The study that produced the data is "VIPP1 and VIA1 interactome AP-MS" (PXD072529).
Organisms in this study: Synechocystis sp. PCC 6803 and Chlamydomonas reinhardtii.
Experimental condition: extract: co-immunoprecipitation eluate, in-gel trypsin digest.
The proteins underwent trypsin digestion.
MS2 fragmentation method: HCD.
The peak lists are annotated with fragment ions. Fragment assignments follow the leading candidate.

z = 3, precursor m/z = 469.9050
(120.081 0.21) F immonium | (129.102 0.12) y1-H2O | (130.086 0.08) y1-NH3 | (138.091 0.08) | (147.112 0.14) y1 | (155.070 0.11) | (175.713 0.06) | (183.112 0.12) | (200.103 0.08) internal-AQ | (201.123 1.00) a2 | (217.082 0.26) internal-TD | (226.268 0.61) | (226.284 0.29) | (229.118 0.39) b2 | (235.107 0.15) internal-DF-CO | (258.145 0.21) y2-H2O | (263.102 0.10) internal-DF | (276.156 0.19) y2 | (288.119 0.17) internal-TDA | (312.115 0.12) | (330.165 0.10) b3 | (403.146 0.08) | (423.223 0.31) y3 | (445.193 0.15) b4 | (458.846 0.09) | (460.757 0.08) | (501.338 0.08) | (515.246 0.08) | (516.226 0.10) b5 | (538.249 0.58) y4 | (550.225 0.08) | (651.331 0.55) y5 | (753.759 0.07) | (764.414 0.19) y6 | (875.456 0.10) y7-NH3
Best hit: DLTDAQILDFEK, 0.99
PTMs: none; Formula: C62H98N14O23; Precursor error: +0.2 ppm; Intensity explained: 73%; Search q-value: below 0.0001; Organism: Chlamydomonas reinhardtii; Measured neutral mass: 1406.693 Da; Residues the ladder does not order: D1-L2